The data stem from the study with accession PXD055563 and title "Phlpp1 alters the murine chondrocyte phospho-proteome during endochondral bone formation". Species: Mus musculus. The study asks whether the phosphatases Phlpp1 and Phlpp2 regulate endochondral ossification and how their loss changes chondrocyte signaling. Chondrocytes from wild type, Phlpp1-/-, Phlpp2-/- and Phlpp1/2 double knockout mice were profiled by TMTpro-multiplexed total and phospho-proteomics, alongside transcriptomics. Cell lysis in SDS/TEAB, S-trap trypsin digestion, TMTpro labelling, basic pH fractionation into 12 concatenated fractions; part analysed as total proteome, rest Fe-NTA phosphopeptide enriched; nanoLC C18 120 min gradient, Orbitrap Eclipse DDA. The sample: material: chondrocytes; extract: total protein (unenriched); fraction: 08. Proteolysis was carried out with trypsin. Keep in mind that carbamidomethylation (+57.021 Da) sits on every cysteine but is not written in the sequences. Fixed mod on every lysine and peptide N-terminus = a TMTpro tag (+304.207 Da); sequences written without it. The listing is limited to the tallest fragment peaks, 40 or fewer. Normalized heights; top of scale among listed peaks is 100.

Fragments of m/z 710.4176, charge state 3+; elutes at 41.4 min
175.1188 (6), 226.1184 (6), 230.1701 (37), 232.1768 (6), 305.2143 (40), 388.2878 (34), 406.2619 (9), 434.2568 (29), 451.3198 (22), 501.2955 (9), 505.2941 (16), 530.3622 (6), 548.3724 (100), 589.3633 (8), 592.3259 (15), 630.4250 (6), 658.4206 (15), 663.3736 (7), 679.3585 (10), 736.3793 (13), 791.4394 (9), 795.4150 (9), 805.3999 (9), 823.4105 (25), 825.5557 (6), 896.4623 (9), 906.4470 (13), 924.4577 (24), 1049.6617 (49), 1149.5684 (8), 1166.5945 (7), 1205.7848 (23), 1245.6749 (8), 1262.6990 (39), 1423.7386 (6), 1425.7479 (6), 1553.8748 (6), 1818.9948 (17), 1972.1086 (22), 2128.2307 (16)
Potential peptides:
1. EASSGSTPQKPK (0.99)
Formula: C74[13C]21H160N18[15N]6O29 | Theoretical neutral mass: 2128.2310 Da | Mass error: +0.0 ppm | Backbone bonds with an ion: 10 of 11 | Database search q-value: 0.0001 | Protein match: Treacle protein (Tcof1, O08784) | Protein's organism: Mus musculus
Interpreted peaks:
- int. PQ, 226.1184
- whole tag, 305.2143
- a1, 406.2619
- b1, 434.2568
- y1, 451.3198
- b2, 505.2941
- y2-H2O, 530.3622
- y2, 548.3724
- b3, 592.3259
- int. PQK, 658.4206
- b4, 679.3585
- b5, 736.3793
- b10^2+, 791.4394
- a6, 795.4150
- b6-H2O, 805.3999
- b6, 823.4105
- a7, 896.4623
- b7-H2O, 906.4470
- b7, 924.4577
- b9, 1149.5684
- y5, 1205.7848